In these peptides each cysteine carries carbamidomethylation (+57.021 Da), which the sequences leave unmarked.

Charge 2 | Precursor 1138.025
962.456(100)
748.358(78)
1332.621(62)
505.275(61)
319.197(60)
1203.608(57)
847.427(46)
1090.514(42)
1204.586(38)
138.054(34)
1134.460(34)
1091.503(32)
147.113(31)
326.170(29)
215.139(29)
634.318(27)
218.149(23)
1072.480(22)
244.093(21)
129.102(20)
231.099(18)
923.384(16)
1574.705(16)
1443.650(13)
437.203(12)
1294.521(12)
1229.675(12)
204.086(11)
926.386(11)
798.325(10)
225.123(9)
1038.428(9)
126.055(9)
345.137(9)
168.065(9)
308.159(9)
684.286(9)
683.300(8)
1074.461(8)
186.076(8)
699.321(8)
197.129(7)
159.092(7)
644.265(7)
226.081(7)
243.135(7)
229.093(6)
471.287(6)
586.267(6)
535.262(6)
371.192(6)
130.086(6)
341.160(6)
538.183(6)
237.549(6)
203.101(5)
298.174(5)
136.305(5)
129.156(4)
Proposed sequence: ELTENNNQELQDVNEWTAK
Confidence: secure
Chemical formula: C95H147N27O38; Share of listed intensity explained: 63%; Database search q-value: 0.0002; Protein's organism: Apis mellifera; Measured neutral mass: 2274.035 Da; Stretches of unproven order: E1-L2, T3-E9
Fragment ions: 147.113 (y1), 218.149 (y2), 319.197 (y3), 505.275 (y4), 634.318 (y5), 748.358 (y6), 847.427 (y7), 962.456 (y8), 1090.514 (y9), 1203.608 (y10), 243.135 (b2), 129.102 (y1-18), 130.086 (y1-17), 225.123 (b2-18), 326.170 (b3-18), 683.300 (b6-18), 684.286 (b6-17), 798.325 (b7-17), 926.386 (b8-17), 215.139 (a2), 203.101 (internal-TE-28), 226.081 (internal-EN-18), 229.093 (internal-NN), 231.099 (internal-TE), 244.093 (internal-EN), 345.137 (internal-TEN), 371.192 (internal-QEL), 159.092 (immonium W)

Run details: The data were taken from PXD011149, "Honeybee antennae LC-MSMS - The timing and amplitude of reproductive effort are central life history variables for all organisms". The sample was obtained from Apis mellifera. The protein sample was treated with trypsin for digestion. The spectra were recorded on Q Exactive.